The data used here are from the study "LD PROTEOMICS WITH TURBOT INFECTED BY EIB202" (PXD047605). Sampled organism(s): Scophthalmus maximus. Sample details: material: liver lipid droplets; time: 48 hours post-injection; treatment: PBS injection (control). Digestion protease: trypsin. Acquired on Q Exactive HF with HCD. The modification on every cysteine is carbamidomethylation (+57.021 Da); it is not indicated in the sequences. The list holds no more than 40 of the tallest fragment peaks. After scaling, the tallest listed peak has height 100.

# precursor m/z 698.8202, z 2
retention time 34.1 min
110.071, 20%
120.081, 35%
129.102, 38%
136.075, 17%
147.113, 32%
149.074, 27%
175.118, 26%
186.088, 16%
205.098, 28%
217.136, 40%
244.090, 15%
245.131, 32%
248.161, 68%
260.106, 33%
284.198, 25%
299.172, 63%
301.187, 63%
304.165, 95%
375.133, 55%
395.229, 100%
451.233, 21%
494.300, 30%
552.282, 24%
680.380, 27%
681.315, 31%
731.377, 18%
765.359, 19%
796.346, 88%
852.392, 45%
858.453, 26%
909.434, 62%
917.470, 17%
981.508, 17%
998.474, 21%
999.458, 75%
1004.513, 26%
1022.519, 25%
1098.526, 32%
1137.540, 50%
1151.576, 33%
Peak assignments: 147.11 = y1 +K, 681.32 = y6, 796.35 = y7 +N(deam), 909.43 = y8 +L, 1022.52 = y9 +L, 1137.54 = y10 +D, 260.11 = b2 +MQ, 375.13 = b3 +D, 129.10 = y1-H2O, 1004.51 = y9-H2O, 120.08 = immonium F
Interpretation: MQDLLN(deam)GQDFSK
ID confidence: strong, 90%
PTMs: deamidation on N6
Calculated monoisotopic mass: 1395.6340 Da
Precursor mass error: -5.9 ppm
Matched intensity: 31%
Observed mass: 1395.626 Da